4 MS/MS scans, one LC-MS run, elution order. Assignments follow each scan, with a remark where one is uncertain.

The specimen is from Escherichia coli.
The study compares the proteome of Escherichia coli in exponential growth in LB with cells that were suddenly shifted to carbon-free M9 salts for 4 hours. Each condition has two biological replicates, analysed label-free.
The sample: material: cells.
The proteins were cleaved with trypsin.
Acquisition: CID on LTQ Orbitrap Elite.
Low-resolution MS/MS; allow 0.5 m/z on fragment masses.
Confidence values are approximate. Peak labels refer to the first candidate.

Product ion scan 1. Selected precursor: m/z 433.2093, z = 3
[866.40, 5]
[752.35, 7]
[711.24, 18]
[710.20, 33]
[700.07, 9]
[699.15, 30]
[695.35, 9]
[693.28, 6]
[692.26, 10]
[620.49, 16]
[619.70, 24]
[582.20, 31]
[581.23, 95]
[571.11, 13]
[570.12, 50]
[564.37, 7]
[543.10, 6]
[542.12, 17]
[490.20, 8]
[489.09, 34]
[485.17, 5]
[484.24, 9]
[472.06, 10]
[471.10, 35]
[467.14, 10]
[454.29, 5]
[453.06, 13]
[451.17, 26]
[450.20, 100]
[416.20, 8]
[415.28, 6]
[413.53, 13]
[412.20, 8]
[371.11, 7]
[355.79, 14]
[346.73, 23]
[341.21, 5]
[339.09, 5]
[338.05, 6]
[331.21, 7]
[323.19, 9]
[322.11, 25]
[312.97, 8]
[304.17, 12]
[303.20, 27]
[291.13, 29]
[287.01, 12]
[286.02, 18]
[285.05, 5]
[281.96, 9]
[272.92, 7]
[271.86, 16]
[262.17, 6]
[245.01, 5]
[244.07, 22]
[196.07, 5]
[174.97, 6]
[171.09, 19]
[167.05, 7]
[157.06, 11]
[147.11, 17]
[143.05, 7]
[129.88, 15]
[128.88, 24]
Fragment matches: 143.05 a_2, 147.11 y_1, 171.09 b_2, 285.05 y_2-H2O, 291.13 y_4^2, 303.20 y_2, 312.97 b_3-H2O, 331.21 b_3, 355.79 y_5^2, 450.20 y_3, 451.17 y_3 iso1, 471.10 b_5-H2O, 472.06 b_5-H2O iso1, 484.24 y_8^2, 489.09 b_5, 490.20 b_5 iso1, 570.12 b_6-H2O, 571.11 b_6-H2O iso1, 581.23 y_4, 582.20 y_4 iso1, 710.20 y_5, 711.24 y_5 iso1, 866.40 y_7
Call: ST[Dehydrated]C[Carbamidomethyl]TGVEMFRK
Confidence: toss-up, 50%
Close rivals: S[Dehydrated]TC[Carbamidomethyl]TGVEMFRK - toss-up, 40%
Positional isomers that this scan does not fully resolve.
Protein's organism: Escherichia coli

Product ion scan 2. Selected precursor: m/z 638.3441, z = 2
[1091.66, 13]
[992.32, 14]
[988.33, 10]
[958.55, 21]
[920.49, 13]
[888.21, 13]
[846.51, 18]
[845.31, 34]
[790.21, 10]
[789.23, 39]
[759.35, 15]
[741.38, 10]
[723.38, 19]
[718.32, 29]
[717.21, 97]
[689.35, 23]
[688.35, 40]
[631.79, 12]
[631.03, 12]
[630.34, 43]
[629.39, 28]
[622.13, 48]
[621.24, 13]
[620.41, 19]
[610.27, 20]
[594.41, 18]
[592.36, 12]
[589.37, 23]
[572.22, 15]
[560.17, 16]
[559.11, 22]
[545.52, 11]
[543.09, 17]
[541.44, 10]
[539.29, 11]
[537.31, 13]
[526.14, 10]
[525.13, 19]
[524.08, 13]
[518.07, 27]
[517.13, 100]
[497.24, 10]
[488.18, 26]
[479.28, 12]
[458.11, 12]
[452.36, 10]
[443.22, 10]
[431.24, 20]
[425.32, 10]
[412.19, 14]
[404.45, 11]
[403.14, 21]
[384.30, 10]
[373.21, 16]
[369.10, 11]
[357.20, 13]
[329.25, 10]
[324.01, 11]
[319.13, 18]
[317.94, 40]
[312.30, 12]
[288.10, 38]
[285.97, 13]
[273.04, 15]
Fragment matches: 288.10 y_2, 317.94 b_3, 403.14 y_3, 431.24 b_4, 517.13 y_4, 518.07 y_4 iso1, 559.11 b_5, 629.39 parent-H2O^2, 630.34 y_5, 717.21 y_6, 718.32 y_6 iso1, 741.38 b_7-H2O, 759.35 b_7, 845.31 y_7, 958.55 y_8, 988.33 b_9
Call: SVMLQSLNN[Deamidated]IR
Confidence: very likely, 95%
Calculated mass: 1274.6653 Da
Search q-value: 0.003
Protein's organism: Escherichia coli

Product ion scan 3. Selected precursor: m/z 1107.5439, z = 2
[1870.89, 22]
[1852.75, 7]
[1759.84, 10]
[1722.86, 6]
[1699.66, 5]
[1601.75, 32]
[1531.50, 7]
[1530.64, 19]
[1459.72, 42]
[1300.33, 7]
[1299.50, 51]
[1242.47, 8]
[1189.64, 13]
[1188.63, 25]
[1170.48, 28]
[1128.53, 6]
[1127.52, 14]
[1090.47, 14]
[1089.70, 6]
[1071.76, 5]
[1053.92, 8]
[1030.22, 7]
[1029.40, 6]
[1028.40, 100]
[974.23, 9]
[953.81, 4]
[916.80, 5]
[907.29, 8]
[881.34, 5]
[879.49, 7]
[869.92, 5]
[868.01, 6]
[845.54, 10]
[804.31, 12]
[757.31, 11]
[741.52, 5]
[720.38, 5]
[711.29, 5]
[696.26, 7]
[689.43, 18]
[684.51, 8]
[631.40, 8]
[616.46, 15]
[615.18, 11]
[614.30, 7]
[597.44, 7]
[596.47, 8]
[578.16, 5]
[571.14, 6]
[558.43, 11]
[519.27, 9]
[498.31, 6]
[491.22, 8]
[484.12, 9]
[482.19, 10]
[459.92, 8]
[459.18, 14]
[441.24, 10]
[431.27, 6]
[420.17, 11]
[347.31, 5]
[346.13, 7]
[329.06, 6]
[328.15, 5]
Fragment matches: nothing assigned
Call: no reliable match

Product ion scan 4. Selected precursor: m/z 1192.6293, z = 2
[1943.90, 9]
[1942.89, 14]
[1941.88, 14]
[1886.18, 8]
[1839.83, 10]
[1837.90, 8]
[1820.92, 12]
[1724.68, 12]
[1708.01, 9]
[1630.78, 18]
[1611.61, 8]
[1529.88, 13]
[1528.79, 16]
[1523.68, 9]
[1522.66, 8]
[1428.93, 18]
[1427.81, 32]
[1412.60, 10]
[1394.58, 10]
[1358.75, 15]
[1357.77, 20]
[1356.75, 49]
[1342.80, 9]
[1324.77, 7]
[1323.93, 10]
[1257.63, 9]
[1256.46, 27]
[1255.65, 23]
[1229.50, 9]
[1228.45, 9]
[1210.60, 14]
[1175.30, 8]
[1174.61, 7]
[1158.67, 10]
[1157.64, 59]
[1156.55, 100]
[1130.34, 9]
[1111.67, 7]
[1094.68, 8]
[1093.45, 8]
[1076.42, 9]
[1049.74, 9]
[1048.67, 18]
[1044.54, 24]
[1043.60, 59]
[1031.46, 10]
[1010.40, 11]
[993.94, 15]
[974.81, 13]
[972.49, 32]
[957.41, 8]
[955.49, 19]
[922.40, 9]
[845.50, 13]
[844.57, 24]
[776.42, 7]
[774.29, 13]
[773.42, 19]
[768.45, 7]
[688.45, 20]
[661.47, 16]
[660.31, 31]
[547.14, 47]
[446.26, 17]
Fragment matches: 446.26 y_4, 547.14 y_5, 660.31 y_6, 661.47 y_6 iso1, 773.42 y_7, 844.57 y_8, 845.50 y_8 iso1, 955.49 y_9-NH3, 957.41 b_11, 972.49 y_9, 1010.40 b_12-H2O, 1043.60 y_10, 1044.54 y_10 iso1, 1156.55 y_11, 1157.64 y_11 iso1, 1228.45 b_14, 1255.65 y_12, 1356.75 y_13, 1357.77 y_13 iso1, 1394.58 b_16-H2O, 1412.60 b_16, 1427.81 y_14, 1428.93 y_14 iso1, 1522.66 b_17-H2O, 1523.68 b_17-NH3, 1528.79 y_15, 1529.88 y_15 iso1, 1611.61 b_18, 1724.68 b_19, 1820.92 b_20-NH3, 1837.90 b_20, 1941.88 y_20, 1942.89 y_20 iso1
Call: ANDAAGD[Dehydrated]GTTTATVLAQAIITEGLK
Confidence: long shot, 30%
Close rivals: ANDAAGDGT[Dehydrated]TTATVLAQAIITEGLK - long shot, 25%; ANDAAGDGTT[Dehydrated]TATVLAQAIITEGLK - long shot, 20%; AND[Dehydrated]AAGDGTTTATVLAQAIITEGLK - long shot, 15%
Positional isomers that this scan does not fully resolve.
Protein's organism: Escherichia coli